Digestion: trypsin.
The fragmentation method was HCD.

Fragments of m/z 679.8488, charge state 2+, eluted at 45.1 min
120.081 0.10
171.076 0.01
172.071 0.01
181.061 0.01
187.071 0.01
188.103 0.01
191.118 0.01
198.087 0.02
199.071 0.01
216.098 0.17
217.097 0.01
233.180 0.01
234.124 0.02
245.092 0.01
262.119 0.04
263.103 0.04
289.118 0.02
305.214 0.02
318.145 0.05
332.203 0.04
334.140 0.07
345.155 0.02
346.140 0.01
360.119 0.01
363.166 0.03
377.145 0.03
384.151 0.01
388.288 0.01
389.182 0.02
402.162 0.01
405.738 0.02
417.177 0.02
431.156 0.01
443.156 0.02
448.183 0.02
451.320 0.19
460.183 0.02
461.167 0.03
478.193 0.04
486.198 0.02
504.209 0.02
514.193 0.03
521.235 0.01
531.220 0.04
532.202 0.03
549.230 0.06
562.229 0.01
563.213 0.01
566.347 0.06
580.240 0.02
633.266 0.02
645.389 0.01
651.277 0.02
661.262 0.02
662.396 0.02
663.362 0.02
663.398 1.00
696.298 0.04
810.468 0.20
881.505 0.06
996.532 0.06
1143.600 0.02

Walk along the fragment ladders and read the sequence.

For precursor m/z 679.8488 and charge 2+: neutral mass 1357.683 Da.

Beginning at water plus a proton (19.018), read the y ions from the C-terminus:
y1 451.320: +432.302 = K(+304.21)
y2 566.347: +115.027 = D
y3 663.398: +97.051 = P
y4 810.468: +147.070 = F
y5 881.505: +71.037 = A
y6 996.532: +115.027 = D
y7 1143.600: +147.068 = F
Last y ion to whole peptide (MH+): 215.09 = a gap consistent with N + T, or Q + S

The b series goes from the N-terminus, and its starting value is a proton (1.007):
b2 216.098: +215.091 = a gap consistent with N + T, or Q + S
b3 363.166: +147.068 = F
b4 478.193: +115.027 = D
b5 549.230: +71.037 = A
b6 696.298: +147.068 = F
MH+ - H2O - last b ion: 644.38 = a gap of unknown composition

From these steps alone: {215.091}FDAFPDK(tmtpro).

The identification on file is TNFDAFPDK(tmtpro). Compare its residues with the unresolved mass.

Gap 215.091 -> TN (215.091)
Total: 1357.684 Da calculated, 1357.683 Da from the precursor.

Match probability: 0.99
Matched peaks: y1+ +K(tmtpro) = 451.320 | y2+ +D = 566.347 | y3+ +P = 663.398 | y4+ +F = 810.468 | y4++ = 405.738 | y5+ +A = 881.505 | y6+ +D = 996.532 | y7+ +F = 1143.600 | b2+ +TN = 216.098 | b3+ +F = 363.166 | b4+ +D = 478.193 | b5+ +A = 549.230 | b6+ +F = 696.298 | y3-H2O+ = 645.389 | b2-H2O+ = 198.087 | b2-NH3+ = 199.071 | b3-H2O+ = 345.155 | b3-NH3+ = 346.140 | b4-H2O+ = 460.183 | b4-NH3+ = 461.167 | b5-H2O+ = 531.220 | b5-NH3+ = 532.202 | a2+ = 188.103 | a5+ = 521.235 | int. DA = 187.071 | int. NF-CO = 234.124 | int. NF = 262.119 | int. FD = 263.103 | int. FDA = 334.140 | int. NFD = 377.145 | int. NFDA = 448.183 | imm(F) = 120.081 | cleaved tag = 305.214